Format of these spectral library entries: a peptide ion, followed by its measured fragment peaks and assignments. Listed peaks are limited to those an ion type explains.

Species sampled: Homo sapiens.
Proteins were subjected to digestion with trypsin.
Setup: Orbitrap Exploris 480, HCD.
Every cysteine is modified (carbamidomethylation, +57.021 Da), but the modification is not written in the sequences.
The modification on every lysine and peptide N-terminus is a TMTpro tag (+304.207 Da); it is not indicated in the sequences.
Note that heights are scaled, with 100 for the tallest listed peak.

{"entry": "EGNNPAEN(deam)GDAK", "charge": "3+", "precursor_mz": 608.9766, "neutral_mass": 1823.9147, "data": [[141.102, 8, "internal-PA-CO"], [169.097, 10, "internal-PA"], [173.055, 3, "internal-N(deam)G"], [229.093, 1, "internal-NN"], [288.082, 3, "internal-N(deam)GD"], [298.139, 8, "internal-PAE"], [305.214, 8, "cleaved tag"], [413.166, 2, "internal-PAEN(deam)"], [417.124, 1, "internal-EN(deam)GD"], [434.256, 11, "b_1"], [451.319, 25, "y_1"], [473.268, 2, "b_2-H2O"], [491.278, 4, "b_2"], [522.356, 24, "y_2"], [553.786, 1, "y_8²⁺"], [577.325, 2, "a_3"], [585.214, 2, "internal-PAEN(deam)GD"], [605.320, 24, "b_3"], [637.383, 14, "y_3"], [676.393, 1, "y_4-H2O"], [691.368, 9, "a_4"], [694.404, 10, "y_4"], [701.351, 2, "b_4-H2O"], [702.337, 10, "b_4-NH3"], [719.363, 100, "b_4"], [791.419, 2, "y_5-H2O"], [792.409, 2, "y_5-NH3"], [809.431, 21, "y_5"], [816.415, 2, "b_5"], [859.457, 2, "a_6"], [870.423, 1, "b_6-NH3"], [887.452, 7, "b_6"], [920.462, 6, "y_6-H2O"], [938.473, 12, "y_6"], [1009.509, 2, "y_7"], [1016.496, 3, "b_7"]]}
Match confidence: 99%